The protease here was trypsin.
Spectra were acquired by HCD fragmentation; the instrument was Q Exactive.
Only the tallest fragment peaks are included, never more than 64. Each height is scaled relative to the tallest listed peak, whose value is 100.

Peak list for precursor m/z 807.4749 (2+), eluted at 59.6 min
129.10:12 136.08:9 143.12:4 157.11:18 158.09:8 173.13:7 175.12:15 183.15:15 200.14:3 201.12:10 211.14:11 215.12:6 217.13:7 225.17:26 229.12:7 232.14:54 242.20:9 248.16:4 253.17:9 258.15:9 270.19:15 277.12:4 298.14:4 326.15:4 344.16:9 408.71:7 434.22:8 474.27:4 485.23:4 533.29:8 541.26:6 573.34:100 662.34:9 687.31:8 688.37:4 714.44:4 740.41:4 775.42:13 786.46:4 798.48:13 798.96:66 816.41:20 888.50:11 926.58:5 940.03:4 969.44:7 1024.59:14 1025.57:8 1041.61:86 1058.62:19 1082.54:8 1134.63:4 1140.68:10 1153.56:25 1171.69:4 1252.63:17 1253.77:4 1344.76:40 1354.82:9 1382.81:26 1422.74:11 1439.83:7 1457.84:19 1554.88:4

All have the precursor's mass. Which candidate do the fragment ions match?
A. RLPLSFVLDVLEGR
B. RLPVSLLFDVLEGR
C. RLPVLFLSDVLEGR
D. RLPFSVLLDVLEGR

The peptide is RLPLSFVLDVLEGR (A). b and y ions with a match: 16 for A, 14 for B, 14 for C and 14 for D.

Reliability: very strong
Ion assignments:
157.11  y1-H2O
158.09  y1-NH3
173.13  internal LS-CO
175.12  y1
183.15  internal LP-CO
201.12  internal LS
211.14  internal LP
215.12  y2-NH3
229.12  internal LD
232.14  y2
242.20  a2
253.17  b2-NH3
270.19  b2
344.16  y3-NH3
474.27  y4
573.34  y5
688.37  y6
714.44  b6
798.48  precursor-H2O²⁺
798.96  precursor-NH3²⁺
926.58  b8
1024.59  b9-NH3
1041.61  b9
1134.63  y10
1140.68  b10
1253.77  b11
1344.76  y12
1354.82  a12
1382.81  b12
1439.83  b13
1457.84  y13